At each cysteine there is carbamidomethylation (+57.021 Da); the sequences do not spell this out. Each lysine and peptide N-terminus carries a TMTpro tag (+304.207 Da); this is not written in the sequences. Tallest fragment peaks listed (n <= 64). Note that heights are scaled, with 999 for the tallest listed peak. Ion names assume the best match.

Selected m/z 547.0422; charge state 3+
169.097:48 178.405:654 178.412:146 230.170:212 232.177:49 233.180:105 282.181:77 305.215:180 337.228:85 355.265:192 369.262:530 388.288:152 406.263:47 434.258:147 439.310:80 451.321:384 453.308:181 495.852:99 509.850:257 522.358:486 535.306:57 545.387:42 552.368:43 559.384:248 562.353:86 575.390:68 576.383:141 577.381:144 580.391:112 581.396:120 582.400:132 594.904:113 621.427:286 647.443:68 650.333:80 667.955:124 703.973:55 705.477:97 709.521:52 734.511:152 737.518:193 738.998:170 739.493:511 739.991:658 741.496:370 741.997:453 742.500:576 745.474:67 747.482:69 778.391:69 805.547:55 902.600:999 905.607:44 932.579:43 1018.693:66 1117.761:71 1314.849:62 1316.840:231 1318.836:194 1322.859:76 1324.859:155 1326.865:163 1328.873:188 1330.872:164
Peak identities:
- y1, 451.321
- y2, 522.358
- y3, 621.427
- y4, 734.511
- y5, 805.547
- y6, 902.600
- b1, 737.518
- b1(2+), 369.262
- b3, 905.607
- b3(2+), 453.308
- b4, 1018.693
- b4(2+), 509.850
- b5, 1117.761
- b5(2+), 559.384
- b6(2+), 594.904
- a1, 709.521
- internal PAL, 282.181
- tag ion, 305.215
Rank 1: KPALVAK (prob. 99%)
Modified residues: only the fixed ones; Formula: C58[13C]21H138N12[15N]6O17; Theoretical neutral mass: 1638.1014 Da; Share of listed intensity explained: 37%; Backbone bonds with an ion: 6 of 6; Precursor neutral mass: 1638.105 Da; Order not shown by the fragments: none

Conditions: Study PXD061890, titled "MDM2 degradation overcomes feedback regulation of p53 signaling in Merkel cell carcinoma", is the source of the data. The sample derives from Homo sapiens. Digest: trypsin. Instrument: Orbitrap Fusion Lumos, HCD.